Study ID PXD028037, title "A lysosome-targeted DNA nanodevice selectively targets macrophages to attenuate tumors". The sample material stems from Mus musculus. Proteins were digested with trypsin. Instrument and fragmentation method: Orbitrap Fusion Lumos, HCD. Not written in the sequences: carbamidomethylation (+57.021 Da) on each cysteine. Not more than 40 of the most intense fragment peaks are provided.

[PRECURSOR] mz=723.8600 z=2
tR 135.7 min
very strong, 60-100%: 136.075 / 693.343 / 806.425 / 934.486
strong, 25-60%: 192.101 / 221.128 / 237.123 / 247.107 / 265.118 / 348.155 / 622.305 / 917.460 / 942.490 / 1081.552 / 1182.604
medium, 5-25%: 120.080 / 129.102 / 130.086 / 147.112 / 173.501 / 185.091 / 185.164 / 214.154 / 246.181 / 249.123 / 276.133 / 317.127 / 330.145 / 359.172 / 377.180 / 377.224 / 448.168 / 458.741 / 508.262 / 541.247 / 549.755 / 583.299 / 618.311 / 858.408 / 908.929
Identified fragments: 120.080 F immonium; 129.102 y1-H2O; 130.086 y1-NH3; 136.075 Y immonium; 147.112 y1; 221.128 internal TF-CO; 237.123 a2; 246.181 y2; 247.107 b2-H2O; 249.123 internal TF; 265.118 b2; 276.133 internal FQ; 317.127 internal ANM; 348.155 b3-H2O; 359.172 internal TFQ-H2O; 377.180 internal TFQ; 377.224 y3; 448.168 internal ANMM; 508.262 y4; 622.305 y5; 693.343 y6; 806.425 y7; 917.460 y8-NH3; 934.486 y8; 1081.552 y9; 1182.604 y10
Sequence: YTTFQIANMMVK 99%
Modifications: none | Molecular formula: C65H103N15O18S2 | Calculated monoisotopic mass: 1445.7047 Da | Cleavages seen: 10 of 11 | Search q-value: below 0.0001 | From protein: Interferon-activable protein 205-A (Ifi205a, Q8CGE8) | Residues whose order the peaks leave open: Y1-T2